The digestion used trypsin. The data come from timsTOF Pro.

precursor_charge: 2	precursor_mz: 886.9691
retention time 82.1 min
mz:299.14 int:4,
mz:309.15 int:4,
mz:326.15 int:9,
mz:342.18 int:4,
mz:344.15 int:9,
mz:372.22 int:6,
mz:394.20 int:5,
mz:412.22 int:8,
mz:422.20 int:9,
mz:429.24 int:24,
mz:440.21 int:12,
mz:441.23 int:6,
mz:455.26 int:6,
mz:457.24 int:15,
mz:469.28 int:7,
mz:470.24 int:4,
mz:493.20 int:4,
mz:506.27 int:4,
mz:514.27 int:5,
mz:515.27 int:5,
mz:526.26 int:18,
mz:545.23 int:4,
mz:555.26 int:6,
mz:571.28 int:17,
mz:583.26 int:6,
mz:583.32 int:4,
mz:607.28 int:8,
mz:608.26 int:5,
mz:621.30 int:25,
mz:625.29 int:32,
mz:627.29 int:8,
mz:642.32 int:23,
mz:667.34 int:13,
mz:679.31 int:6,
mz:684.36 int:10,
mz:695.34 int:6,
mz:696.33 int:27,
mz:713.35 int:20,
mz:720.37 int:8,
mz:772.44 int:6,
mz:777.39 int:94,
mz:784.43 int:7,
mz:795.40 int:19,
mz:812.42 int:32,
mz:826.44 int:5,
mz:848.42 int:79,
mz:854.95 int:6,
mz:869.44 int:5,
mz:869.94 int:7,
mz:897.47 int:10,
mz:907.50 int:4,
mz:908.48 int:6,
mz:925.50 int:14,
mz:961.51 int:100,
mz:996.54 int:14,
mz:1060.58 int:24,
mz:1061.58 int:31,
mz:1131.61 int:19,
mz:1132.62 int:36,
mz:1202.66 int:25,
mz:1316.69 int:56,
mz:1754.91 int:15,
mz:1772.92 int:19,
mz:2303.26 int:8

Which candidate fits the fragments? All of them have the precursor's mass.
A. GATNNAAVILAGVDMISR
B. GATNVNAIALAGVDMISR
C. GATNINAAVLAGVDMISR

Answer C: GATNINAAVLAGVDMISR. Matched b and y ion counts: 9 for A, 9 for B and 17 for C.

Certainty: secure, 99%
What each peak is: y4 = 506.27, y5 = 621.30, y6 = 720.37, y7 = 777.39, y8 = 848.42, y9 = 961.51, y10 = 1060.58, y11 = 1131.61, y12 = 1202.66, y13 = 1316.69, b5 = 457.24, b6 = 571.28, b7 = 642.32, b8 = 713.35, b9 = 812.42, b10 = 925.50, b11 = 996.54, b4-H2O = 326.15, b5-NH3 = 440.21, b7-NH3 = 625.29, b8-H2O = 695.34, b8-NH3 = 696.33, b9-NH3 = 795.40, b10-H2O = 907.50, b10-NH3 = 908.48, a5 = 429.24, a9 = 784.43, precursor = 1772.92, int. NIN = 342.18, y10 M+1 = 1061.58